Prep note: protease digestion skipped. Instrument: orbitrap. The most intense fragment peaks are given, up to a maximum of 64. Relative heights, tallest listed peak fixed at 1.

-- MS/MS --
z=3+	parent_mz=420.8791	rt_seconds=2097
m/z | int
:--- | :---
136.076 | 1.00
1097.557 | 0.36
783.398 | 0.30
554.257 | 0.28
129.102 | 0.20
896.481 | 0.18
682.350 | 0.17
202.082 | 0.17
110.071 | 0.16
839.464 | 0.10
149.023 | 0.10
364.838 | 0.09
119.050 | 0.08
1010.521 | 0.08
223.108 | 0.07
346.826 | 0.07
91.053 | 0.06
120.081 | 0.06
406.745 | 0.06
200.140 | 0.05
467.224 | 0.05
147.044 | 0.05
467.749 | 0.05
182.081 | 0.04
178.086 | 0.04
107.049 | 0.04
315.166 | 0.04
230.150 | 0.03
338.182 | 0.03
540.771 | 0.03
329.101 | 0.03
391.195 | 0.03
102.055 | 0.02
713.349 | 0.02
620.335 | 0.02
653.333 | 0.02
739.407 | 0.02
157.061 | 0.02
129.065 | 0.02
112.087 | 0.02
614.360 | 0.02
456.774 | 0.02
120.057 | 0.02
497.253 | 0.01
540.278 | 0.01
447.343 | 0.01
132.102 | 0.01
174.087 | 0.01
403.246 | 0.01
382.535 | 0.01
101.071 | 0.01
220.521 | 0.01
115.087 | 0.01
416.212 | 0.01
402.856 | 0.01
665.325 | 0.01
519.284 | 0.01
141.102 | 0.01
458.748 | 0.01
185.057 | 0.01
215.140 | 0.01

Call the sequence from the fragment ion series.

At charge 3+, a precursor m/z of 420.8791 gives a neutral mass of 1259.615 Da.

y ladder (C-terminus first), start = water + proton (19.018):
y1 182.081: +163.063 = Y
y2 338.182: +156.101 = R
y3 467.224: +129.042 = E
y4 554.257: +87.033 = S
y5 682.350: +128.093 = K
y6 783.398: +101.048 = T
y7 896.481: +113.083 = L/I
y8 1010.521: +114.040 = N
y9 1097.557: +87.036 = S
From the final y ion to the whole peptide (MH+): 163.07 = Y

The match is YSNLTKSERY (calculated mass 1259.615 Da). The mass differences alone cannot distinguish L from I.

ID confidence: confident
Annotated peaks:
| m/z | ion |
|---|---|
| 136.076 | immonium Y |
| 1097.557 | y_9+ |
| 783.398 | y_6+ |
| 554.257 | y_4+ |
| 896.481 | y_7+ |
| 682.350 | y_5+ |
| 202.082 | int(SN) |
| 1010.521 | y_8+ |
| 223.108 | a_2+ |
| 467.224 | y_3+ |
| 182.081 | y_1+ |
| 315.166 | int(SNL) |
| 230.150 | int(TK) |
| 338.182 | y_2+ |
| 540.771 | y_9-NH3++ |
| 102.055 | immonium E |
| 112.087 | immonium R-NH3 |
| 497.253 | y_8-NH3++ |
| 540.278 | b_9++ |
| 174.087 | int(SN-CO) |
| 416.212 | int(SNLT) |
| 665.325 | y_5-NH3+ |
| 215.140 | int(LT) |